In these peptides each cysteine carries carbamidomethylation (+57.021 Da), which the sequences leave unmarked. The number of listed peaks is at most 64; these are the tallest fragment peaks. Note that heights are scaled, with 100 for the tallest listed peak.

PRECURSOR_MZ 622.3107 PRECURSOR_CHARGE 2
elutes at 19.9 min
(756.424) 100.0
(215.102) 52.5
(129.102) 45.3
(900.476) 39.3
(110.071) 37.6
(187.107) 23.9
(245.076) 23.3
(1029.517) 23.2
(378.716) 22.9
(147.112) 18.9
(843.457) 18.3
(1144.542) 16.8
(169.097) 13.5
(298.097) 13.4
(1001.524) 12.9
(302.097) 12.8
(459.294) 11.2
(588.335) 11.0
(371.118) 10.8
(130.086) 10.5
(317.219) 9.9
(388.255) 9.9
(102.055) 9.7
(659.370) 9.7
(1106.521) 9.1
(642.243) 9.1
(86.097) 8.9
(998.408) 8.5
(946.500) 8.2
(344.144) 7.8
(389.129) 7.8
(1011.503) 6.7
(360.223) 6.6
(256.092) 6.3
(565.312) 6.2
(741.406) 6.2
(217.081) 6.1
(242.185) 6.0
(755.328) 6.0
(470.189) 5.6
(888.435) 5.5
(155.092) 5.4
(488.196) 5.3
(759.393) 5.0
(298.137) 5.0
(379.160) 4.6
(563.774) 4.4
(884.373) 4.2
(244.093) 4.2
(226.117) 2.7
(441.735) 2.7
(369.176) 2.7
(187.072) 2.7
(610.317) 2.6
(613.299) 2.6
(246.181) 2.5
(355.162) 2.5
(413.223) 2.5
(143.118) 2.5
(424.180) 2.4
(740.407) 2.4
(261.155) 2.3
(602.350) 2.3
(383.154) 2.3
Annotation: 86.097 [Imm-L/I], 102.055 [Imm-E], 129.102 [y1-H2O+], 130.086 [y1-NH3+], 147.112 [y1+], 169.097 [int. PA], 187.072 [int. EG], 187.107 [a2+], 215.102 [b2+], 217.081 [int. DE-CO], 242.185 [y2-H2O+], 245.076 [int. DE], 298.137 [int. PAE], 302.097 [int. DEG], 317.219 [y3+], 344.144 [b3+], 369.176 [int. PAEA], 378.716 [y8++], 383.154 [b4-H2O+], 388.255 [y4+], 389.129 [int. DEGS], 413.223 [y9-H2O++], 441.735 [y10-H2O++], 459.294 [y5+], 470.189 [b5-H2O+], 488.196 [b5+], 563.774 [y12-H2O++], 588.335 [y6+], 613.299 [prec-H2O++], 659.370 [y7+], 756.424 [y8+], 843.457 [y9+], 900.476 [y10+], 1011.503 [y11-H2O+], 1029.517 [y11+], 1144.542 [y12+]
Hits:
* VDEGSPAEAAGLK (near certain)
Monoisotopic mass: 1242.6092 Da; Precursor error: -1.9 ppm; Matched intensity: 75%; Bond coverage: 11 of 12; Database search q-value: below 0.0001; Protein match: PDZ domain-containing protein (NEZAVI_LOCUS4292, A0A9P0EEW2); Protein positions: 43-55; Organism: Nezara viridula; Measured neutral mass: 1242.607 Da

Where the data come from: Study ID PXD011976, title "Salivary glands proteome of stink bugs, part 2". Species: Nezara viridula. The sample: material: salivary glands; sex and stage: mature female; extract: soluble protein extract, trypsin digest. The peptides come from proteins digested with trypsin. Analysis was carried out on Q Exactive Plus.